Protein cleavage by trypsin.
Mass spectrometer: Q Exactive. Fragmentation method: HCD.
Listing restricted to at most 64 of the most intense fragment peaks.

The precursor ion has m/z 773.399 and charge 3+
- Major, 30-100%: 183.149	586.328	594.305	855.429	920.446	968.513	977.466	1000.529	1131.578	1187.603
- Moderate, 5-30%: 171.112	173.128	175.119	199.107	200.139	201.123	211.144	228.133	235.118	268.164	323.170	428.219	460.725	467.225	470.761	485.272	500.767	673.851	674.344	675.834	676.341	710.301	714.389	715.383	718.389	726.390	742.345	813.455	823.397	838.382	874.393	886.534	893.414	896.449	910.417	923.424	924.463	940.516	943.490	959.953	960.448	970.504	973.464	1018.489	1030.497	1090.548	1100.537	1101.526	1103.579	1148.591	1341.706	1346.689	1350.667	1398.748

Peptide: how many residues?
20 amino acid residues.

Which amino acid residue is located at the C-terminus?
R = arginine.

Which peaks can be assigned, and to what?
175.119 y(1)+, 467.225 y(3)+, 710.301 y(5)+, 823.397 y(6)+, 920.446 y(7)+, 460.725 y(7)++, 977.466 y(8)+, 1090.548 y(9)+, 1187.603 y(10)+, 594.305 y(10)++, 1350.667 y(11)+, 675.834 y(11)++, 171.112 b(2)+, 726.390 b(7)+, 855.429 b(8)+, 428.219 b(8)++, 968.513 b(9)+, 1131.578 b(10)+, 1341.706 b(12)+, 1398.748 b(13)+, 960.448 y(8)-NH3+, 940.516 a(9)+, 1103.579 a(10)+, 183.149 int PL-CO, 200.139 int LN-CO, 211.144 int PL, 228.133 int LN, 268.164 int PLG, 676.341 y(11)++ M+1

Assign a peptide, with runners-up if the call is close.
* LGRNGVEEIYPLGPLNEYER, almost certain

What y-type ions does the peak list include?
y1, y3, y5, y6, y7, y8, y9, y10 and y11.

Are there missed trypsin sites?
1 found, after R3.

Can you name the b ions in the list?
b2, b7, b8, b9, b10, b12 and b13.

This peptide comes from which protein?
Malate dehydrogenase (LOC104238088, A0A1U7XF23, Nicotiana sylvestris), residues 316 to 335 (shared; other genes: 2).